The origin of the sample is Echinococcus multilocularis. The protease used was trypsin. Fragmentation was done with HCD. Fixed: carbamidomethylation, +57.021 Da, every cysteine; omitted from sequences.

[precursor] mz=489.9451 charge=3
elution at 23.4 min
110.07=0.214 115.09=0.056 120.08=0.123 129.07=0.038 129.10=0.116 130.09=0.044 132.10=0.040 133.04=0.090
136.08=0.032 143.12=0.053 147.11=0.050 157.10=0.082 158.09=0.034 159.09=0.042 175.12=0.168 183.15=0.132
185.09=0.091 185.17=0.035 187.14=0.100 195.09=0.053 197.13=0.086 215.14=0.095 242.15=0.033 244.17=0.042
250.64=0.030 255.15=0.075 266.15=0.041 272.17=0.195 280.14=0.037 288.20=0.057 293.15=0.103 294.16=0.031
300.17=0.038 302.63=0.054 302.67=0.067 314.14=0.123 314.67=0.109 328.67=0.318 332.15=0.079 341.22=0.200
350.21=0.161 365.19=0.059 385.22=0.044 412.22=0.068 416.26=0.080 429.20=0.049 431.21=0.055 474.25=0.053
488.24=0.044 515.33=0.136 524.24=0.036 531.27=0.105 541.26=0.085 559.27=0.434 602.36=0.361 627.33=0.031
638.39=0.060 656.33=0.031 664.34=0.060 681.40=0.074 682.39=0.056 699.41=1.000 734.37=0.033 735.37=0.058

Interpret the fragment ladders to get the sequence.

Precursor (3+) at m/z 489.9451: neutral mass 1466.813 Da.

The y ladder begins at 19.018 (water plus a proton) and is read from the C-terminus:
y1 175.12: +156.10 = R
y2 288.20: +113.08 = L/I
y3 416.26: +128.06 = Q
y4 515.33: +99.07 = V
y5 602.36: +87.03 = S
y6 699.41: +97.05 = P
Remainder from the last y ion to MH+: 768.41 = an open gap

b ions read from the N-terminal end; the starting point is a proton (1.007):
b2 195.09: +194.08 = a gap consistent with G + H
b3 332.15: +137.06 = H
b4 431.21: +99.06 = V
b5 488.24: +57.03 = G
b6 559.27: +71.03 = A
b7 656.33: +97.06 = P

Given the precursor mass, the b ion at 656.33 and the y ion at 699.41 break bonds that are 113.09 apart: L/I

Reading, N- to C-terminus: [194.08 Da]HVGAPLPSVQLR (unresolved stretches are given as masses). I and L are not distinguished.

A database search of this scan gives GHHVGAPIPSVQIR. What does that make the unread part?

194.08 = GH (calculated 194.080)
Total: 1466.811 Da calculated, 1466.813 Da from the precursor.

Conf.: high, 99%
Fragment matches: y6+ 699.41, b6+ 559.27, y5+ 602.36, b7++ 328.67, H immonium 110.07, int(VQI) 341.22, y1+ 175.12, y6++ 350.21, y4+ 515.33, b3-H2O+ 314.14, int(VG-CO) 129.10, int(PS) 185.09, b6-H2O+ 541.26, int(VG) 157.10, y3+ 416.26, b3+ 332.15, y6-H2O+ 681.40, int(PSVQ) 412.22, int(HVGA) 365.19, y2+ 288.20, y6-NH3+ 682.39, b4+ 431.21, b2+ 195.09, b5+ 488.24, int(GA) 129.07, b6++ 280.14, y1-NH3+ 158.09, int(QI) 242.15, b7+ 656.33, int(HVG) 294.16